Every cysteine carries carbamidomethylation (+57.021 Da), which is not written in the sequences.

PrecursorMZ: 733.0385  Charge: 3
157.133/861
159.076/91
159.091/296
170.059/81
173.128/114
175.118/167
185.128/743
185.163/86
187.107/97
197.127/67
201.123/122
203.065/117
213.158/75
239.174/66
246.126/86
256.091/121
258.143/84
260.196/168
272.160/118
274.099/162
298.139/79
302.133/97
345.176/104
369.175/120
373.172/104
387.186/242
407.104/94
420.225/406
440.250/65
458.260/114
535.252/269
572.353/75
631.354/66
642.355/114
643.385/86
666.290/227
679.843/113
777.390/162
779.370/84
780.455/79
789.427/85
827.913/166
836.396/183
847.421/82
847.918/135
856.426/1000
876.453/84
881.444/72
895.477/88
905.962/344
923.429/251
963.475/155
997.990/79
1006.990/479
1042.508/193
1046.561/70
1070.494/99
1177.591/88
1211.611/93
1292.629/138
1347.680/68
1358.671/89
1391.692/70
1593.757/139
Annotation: y2 (260.20) | y3 (420.23) | y4 (535.25) | y5 (666.29) | y6 (779.37) | y7 (836.40) | y8 (923.43) | y9 (1070.49) | y13++ (777.39) | y14++ (827.91) | y15++ (856.43) | y16++ (905.96) | y17++ (963.48) | y18++ (1006.99) | y19++ (1042.51) | b2 (185.13) | b3 (272.16) | b4 (387.19) | y15-H2O++ (847.42) | y15-NH3++ (847.92) | y18-H2O++ (997.99) | b4-H2O (369.18) | a2 (157.13) | int(AS) (159.08) | int(SD) (203.07) | int(VGT) (258.14) | int(SDV) (302.13) | int(ASDV) (373.17) | int(MDC) (407.10)
Putative peptide: LASDVGTGK(+42.05)QQFSGLMDCLK
How sure: 0.85
Runners-up: something unlisted (0.15)
Modifications: trimethylation on K9
Molecular formula: C94H157N25O31S2
Error: +0.8 ppm
Share of listed intensity explained: 67%
Protein: ADP/ATP translocase (PTTT1_LOCUS19544, A0A8J9X2W8)
Position in protein: 141-160
Taxon: Phaeodactylum tricornutum
Neutral mass: 2196.094 Da
Residues whose order the peaks leave open: G8-Q11, L19-K20

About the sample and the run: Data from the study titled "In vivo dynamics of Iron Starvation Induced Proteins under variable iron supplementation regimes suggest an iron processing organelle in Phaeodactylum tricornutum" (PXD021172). The material is from Phaeodactylum tricornutum. Enzyme used for proteolysis: trypsin. Run on Q Exactive Plus.